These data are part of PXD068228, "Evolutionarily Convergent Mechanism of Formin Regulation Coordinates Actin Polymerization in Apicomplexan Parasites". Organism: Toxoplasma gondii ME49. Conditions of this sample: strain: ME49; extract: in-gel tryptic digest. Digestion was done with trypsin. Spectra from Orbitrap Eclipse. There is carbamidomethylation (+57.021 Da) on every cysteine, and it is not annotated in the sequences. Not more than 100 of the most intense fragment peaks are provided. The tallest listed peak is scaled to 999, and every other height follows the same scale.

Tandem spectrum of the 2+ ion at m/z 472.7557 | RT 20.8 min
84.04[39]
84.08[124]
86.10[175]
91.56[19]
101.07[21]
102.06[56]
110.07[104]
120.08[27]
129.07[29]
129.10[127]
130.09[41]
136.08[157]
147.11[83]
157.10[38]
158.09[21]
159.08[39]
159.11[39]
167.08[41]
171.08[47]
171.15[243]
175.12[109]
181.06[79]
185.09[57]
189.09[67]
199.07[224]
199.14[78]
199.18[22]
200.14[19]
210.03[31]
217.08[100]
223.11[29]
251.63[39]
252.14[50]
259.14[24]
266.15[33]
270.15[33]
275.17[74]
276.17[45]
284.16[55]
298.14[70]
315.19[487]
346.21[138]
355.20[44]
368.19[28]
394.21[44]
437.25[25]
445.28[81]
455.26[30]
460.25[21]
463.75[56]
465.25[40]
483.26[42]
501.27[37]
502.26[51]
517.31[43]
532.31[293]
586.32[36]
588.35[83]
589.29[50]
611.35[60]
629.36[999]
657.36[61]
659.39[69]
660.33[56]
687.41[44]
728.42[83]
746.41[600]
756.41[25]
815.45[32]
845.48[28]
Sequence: ESVPSVAGAK, 99%
Modified residues: none; Theoretical neutral mass: 943.4975 Da; Error: -0.6 ppm; Matched intensity: 56%; Protein match: Formation of crista junctions protein 1 (TGME49_213670, S8F910); Location: 289-298; Organism: Toxoplasma gondii; Neutral mass: 943.497 Da
Fragment ions: 629.36 -> y7, 315.19 -> y7^2+, 532.31 -> y6, 199.07 -> b2-H2O, 346.21 -> y4, 129.10 -> y1-H2O, 84.08 -> imm(K-NH3), 217.08 -> b2, 147.11 -> y1, 728.42 -> y8, 445.28 -> y5, 275.17 -> y3, 298.14 -> b3-H2O, 189.09 -> a2, 611.35 -> y7-H2O, 185.09 -> PS internal, 463.75 -> precursor-H2O^2+, 102.06 -> a1, 284.16 -> SVP internal, 355.20 -> PSVA internal, 483.26 -> PSVAGA internal, 167.08 -> PS-H2O internal, 130.09 -> y1-NH3, 84.04 -> imm(E-H2O), 157.10 -> PS-CO internal, 266.15 -> SVP-H2O internal, 129.07 -> AG internal, 101.07 -> AG-CO internal